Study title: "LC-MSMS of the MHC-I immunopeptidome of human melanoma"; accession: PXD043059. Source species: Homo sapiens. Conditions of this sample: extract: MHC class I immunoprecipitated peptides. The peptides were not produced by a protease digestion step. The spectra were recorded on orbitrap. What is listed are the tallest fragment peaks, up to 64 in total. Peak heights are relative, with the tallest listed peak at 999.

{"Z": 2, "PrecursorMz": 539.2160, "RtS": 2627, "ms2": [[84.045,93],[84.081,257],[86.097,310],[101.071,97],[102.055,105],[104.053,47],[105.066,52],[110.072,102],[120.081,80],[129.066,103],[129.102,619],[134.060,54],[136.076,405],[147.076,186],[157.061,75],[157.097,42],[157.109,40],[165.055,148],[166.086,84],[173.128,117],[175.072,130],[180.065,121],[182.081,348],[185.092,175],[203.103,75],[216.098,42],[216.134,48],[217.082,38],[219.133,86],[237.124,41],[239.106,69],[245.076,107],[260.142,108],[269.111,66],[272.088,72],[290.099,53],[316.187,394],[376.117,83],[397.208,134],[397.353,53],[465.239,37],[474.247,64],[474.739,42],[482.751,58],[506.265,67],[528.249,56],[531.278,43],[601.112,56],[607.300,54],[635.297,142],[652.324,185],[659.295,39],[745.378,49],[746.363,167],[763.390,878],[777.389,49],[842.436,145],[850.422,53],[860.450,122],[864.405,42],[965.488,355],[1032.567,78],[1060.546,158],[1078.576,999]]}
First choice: SSDEMMKSY, near certain
PTMs: none
Monoisotopic mass: 1076.4154 Da
Precursor error: +1.9 ppm
Explained intensity: 22%
Cleavages seen: 7 of 8
Protein match: DNA-dependent protein kinase catalytic subunit (PRKDC, P78527)
Organism: Homo sapiens
Neutral mass: 1076.417 Da
Order taken from the database: none
Annotated peaks:
- 84.045: immonium E-H2O
- 84.081: immonium K-NH3
- 102.055: immonium E
- 104.053: immonium M
- 136.076: immonium Y
- 147.076: a2
- 157.061: b2-H2O
- 175.072: b2
- 182.081: y1
- 269.111: y2
- 272.088: b3-H2O
- 290.099: b3
- 397.208: y3
- 528.249: y4
- 659.295: y5